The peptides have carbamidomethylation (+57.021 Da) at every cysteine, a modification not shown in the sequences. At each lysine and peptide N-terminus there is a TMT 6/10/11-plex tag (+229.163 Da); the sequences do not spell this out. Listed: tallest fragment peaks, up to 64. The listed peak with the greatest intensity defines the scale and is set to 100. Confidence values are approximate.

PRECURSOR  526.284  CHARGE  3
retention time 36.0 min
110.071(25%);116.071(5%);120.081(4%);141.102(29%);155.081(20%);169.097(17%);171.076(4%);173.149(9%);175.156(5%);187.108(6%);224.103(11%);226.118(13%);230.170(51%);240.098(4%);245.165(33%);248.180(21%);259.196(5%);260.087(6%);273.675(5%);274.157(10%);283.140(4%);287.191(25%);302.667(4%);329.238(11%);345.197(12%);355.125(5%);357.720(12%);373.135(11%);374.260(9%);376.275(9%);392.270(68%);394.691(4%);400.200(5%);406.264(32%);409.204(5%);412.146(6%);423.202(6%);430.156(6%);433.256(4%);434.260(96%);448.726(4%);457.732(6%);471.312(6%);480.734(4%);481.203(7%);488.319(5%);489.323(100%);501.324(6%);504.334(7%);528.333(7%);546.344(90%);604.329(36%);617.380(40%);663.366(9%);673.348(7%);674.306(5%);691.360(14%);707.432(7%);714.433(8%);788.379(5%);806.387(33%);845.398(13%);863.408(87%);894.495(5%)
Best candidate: GFP[Oxidation]GSDGPAGP[Oxidation]K 0.75
Interpreted peaks: 376.275 [y1]; 489.323 [y2]; 245.165 [y2 2+]; 546.344 [y3]; 273.675 [y3 2+]; 617.380 [y4]; 714.433 [y5]; 357.720 [y5 2+]; 287.191 [b1]; 434.260 [b2]; 604.329 [b4]; 691.360 [b5]; 806.387 [b6]; 863.408 [b7]; 471.312 [y2-H2O]; 528.333 [y3-H2O]; 673.348 [b5-H2O]; 788.379 [b6-H2O]; 845.398 [b7-H2O]; 259.196 [a1]; 406.264 [a2]; 663.366 [a5]; 141.102 [int. PA-CO]; 155.081 [int. GP]; 169.097 [int. PA]; 171.076 [int. P[Oxidation]G]; 226.118 [int. GPA]; 260.087 [int. GSD]; 283.140 [int. GPAG]; 373.135 [int. P[Oxidation]GSD]; 430.156 [int. P[Oxidation]GSDG]; 120.081 [imm(F)]; 230.170 [tag ion]

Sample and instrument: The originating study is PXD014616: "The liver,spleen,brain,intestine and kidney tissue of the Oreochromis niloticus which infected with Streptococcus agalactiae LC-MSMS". Taxon: Oreochromis niloticus niloticus. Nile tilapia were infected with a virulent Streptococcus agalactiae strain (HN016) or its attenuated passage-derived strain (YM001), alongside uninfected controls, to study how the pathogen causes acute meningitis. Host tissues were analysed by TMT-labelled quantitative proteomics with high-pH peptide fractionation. Tissue lysis in urea/SDS, reduction, alkylation, trypsin digestion, TMT labelling, pooling, high-pH reversed-phase fractionation, then nanoLC C18 with Q Exactive MS/MS (m/z 350-1300). Cleaved with trypsin. Instrument used: Q Exactive. Fragmentation used: HCD.